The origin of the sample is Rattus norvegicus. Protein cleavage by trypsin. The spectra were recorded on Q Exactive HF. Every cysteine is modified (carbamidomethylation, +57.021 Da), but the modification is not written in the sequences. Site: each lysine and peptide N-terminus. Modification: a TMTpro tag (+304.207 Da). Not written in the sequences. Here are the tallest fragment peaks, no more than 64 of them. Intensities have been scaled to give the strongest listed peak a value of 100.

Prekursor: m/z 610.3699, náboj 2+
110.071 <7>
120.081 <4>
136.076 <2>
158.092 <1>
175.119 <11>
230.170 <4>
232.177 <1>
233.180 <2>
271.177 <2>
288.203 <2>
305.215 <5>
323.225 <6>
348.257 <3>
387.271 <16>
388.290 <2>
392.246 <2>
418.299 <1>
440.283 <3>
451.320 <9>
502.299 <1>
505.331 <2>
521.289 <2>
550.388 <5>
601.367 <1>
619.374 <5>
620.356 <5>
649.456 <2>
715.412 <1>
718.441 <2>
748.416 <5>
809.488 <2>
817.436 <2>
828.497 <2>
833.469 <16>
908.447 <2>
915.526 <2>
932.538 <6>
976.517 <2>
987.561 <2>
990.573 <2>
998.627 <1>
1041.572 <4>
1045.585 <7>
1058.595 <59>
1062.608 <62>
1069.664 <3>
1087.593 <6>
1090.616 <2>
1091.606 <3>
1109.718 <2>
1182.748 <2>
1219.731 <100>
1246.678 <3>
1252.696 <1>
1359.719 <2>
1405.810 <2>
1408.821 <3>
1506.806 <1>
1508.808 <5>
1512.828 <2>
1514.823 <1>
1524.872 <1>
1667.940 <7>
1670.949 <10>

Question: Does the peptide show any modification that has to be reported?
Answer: Negative.

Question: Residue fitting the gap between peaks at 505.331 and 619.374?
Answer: Taking the difference yields 114.043, in agreement with asparagine (N), residue mass 114.043.

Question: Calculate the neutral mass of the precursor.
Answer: 1218.725 Da, found by subtracting 1.00728 from the m/z and multiplying the difference by 2.

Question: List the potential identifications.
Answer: SLNVDVLR
Confidence in the match: 0.99

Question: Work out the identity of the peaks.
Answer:
158.092  y1-NH3
175.119  y1
271.177  y2-NH3
288.203  y2
305.215  intact tag
387.271  y3
392.246  b1
502.299  y4
505.331  b2
601.367  y5
619.374  b3
715.412  y6
718.441  b4
828.497  y7
833.469  b5
932.538  b6
1219.731  precursor
Looks chimeric with: DTVQCLCVVK (3+, m/z 610.68): y1 451.320, b2 521.289, y2 550.388, b3 620.356, y3 649.456, b4 748.416, y4 809.488, b5 908.447